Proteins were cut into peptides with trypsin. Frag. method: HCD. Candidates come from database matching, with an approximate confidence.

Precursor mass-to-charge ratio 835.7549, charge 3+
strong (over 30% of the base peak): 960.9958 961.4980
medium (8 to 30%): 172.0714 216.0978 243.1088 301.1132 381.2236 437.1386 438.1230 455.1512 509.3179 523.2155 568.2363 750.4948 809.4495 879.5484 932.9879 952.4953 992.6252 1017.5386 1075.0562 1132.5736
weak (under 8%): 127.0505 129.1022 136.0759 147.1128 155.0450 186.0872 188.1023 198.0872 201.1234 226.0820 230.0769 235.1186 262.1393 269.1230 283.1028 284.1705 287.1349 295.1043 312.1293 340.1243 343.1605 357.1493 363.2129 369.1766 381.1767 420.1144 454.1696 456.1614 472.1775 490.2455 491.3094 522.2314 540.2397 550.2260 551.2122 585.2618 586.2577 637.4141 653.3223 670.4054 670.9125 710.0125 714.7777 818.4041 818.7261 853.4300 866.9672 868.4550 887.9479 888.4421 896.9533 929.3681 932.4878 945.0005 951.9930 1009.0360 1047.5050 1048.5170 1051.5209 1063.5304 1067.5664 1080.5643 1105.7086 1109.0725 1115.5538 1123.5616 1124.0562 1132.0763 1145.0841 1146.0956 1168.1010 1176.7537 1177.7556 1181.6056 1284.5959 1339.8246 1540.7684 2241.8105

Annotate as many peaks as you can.
ion	m/z
y1	147.1128
y2	284.1705
y3	381.2236
y4	509.3179
y5	637.4141
y6	750.4948
y7	879.5484
y8	992.6252
y9	1105.7086
y10	1176.7537
y11²⁺	670.4054
y13²⁺	809.4495
y14²⁺	866.9672
y15²⁺	932.4878
y16²⁺	960.9958
y17²⁺	1017.5386
y18²⁺	1075.0562
y19²⁺	1132.0763
b2	172.0714
b3	243.1088
b4	357.1493
b5	472.1775
b6	585.2618
y1-H2O	129.1022
y3-H2O	363.2129
y4-H2O	491.3094
y16-H2O²⁺	951.9930
y17-NH3²⁺	1009.0360
y19-NH3²⁺	1123.5616
b2-NH3	155.0450
b3-NH3	226.0820
b4-NH3	340.1243
b5-H2O	454.1696
b5-NH3	455.1512
b6-NH3	568.2363
internal-NA	186.0872
internal-ND	230.0769
internal-PH	235.1186
internal-AND	301.1132
internal-NDI	343.1605
Imm-Y	136.0759
y11²⁺+i	670.9125
y15²⁺+i	932.9879
y16-H2O²⁺+i	952.4953
y16²⁺+i	961.4980
y19-NH3²⁺+i	1124.0562
y19²⁺+i	1132.5736
y10+i	1177.7556

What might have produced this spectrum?
GNANDIGMDYDYALLELKKPHK
Conf.: firm, 99%

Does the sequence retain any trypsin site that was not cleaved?
The peptide has 1, after K18.